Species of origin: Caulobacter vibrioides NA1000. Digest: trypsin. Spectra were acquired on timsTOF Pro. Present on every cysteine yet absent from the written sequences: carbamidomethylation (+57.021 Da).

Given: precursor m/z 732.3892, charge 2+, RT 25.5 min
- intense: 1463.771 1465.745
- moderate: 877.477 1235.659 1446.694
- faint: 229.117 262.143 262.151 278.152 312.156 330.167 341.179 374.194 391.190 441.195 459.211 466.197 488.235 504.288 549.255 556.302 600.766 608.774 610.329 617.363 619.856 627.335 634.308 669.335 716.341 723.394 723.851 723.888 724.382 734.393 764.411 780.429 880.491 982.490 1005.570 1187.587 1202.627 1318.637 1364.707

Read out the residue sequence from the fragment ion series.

The precursor's neutral mass is 1462.764 Da, given m/z 732.3892 and charge 2+.

y series, reading in from the C-terminus, initial value water plus a proton (19.018):
y2 262.151: +243.133 = maybe D + K, or R + S; order not shown
y3 391.190: +129.039 = E
y5 617.363: +226.173 = possibly L/I + L/I
y6 780.429: +163.066 = Y
y7 877.477: +97.048 = P
y8 1005.570: +128.093 = K
y10 1235.659: +230.089 = maybe E + T, or M + V; order not shown
y11 1364.707: +129.048 = E
From the end of the y ladder to the whole peptide (MH+): 99.06 = V

b ladder, starting at 1.007 for a proton, read from the N-terminus:
b2 229.117: +228.110 = maybe D + L/I, or E + V, or M + P; order not shown
b3 330.167: +101.050 = T
b4 459.211: +129.044 = E
b 1202.627: +743.416 = an unread stretch
(MH+ - H2O) less the final b ion: 243.13 = maybe D + K, or R + S; order not shown

Reading, N- to C-terminus: VETEKPY[226.173]E[243.133] (unresolved stretches are given as masses).

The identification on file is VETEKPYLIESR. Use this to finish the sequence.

226.173 Da is LI, whose residues add up to 226.168.
243.133 Da is SR, whose residues add up to 243.133.
Whole peptide: calculated 1462.767 Da, measured 1462.764.

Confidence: very strong, 99%
Ions assigned:
229.117	b2
262.151	y2
312.156	b3-18
330.167	b3
391.190	y3
441.195	b4-18
459.211	b4
488.235	internal ETEK
617.363	y5
723.394	parent-18^2+
723.888	parent-17^2+
780.429	y6
877.477	y7
1005.570	y8
1202.627	b10
1235.659	y10
1364.707	y11
1463.771	parent